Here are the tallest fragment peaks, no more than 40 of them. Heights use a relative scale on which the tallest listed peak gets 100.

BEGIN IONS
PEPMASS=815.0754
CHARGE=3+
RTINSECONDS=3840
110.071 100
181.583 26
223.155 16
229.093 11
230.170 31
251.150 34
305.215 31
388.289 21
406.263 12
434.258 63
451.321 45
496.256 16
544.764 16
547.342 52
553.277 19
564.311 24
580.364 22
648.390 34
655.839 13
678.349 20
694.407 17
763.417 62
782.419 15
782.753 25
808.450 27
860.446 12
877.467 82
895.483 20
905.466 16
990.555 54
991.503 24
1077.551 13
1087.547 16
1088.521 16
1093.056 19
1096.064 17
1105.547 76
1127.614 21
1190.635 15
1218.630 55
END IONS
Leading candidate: (tmtpro)-EITDNNNLHLS(ph)NNEK(tmtpro) - 99%
Precursor error: +0.3 ppm
Matched intensity: 79%
Bonds covered: 13 of 14
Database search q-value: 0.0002
Protein match: AP2 domain transcription factor, putative (PF3D7_0613800, C6KSY0)
Protein positions: 3954-3968
Precursor neutral mass: 2442.204 Da
Order taken from the database: L10-S11
Assigned peaks: imm(H) (110.071), int. LH-CO (223.155), int. NN (229.093), int. LH (251.150), whole tag (305.215), a(1) (406.263), b(1) (434.258), y(1) (451.321), b(2) (547.342), y(7)-H3PO4^2 (564.311), y(2) (580.364), b(3) (648.390), b(9)^2 (678.349), y(3) (694.407), b(4) (763.417), p-H3PO4^3 (782.419), p-H3PO4^3 M+1 (782.753), y(4) (808.450), b(5) (877.467), y(6)-H3PO4 (990.555), b(6) (991.503), a(7) (1077.551), b(7) (1105.547), y(7)-H3PO4 (1127.614), a(8) (1190.635), b(8) (1218.630)

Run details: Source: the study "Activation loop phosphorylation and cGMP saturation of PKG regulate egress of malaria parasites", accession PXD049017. The biological source of the sample is Plasmodium falciparum 3D7. Experimental condition: strain: 3D7; material: schizonts; treatment: compound 2 for 2 h then washout for 15 min; extract: phosphopeptides (SMOAC TiO2 and Fe-NTA), high pH reversed-phase fraction; tmt mix: PKG-GFP control, pkg T695A and pkg T695E lines (rapamycin treated), 3 biological x 2 technical replicates; fraction: 4. The proteins were cleaved with trypsin. Acquisition: HCD on Orbitrap Eclipse.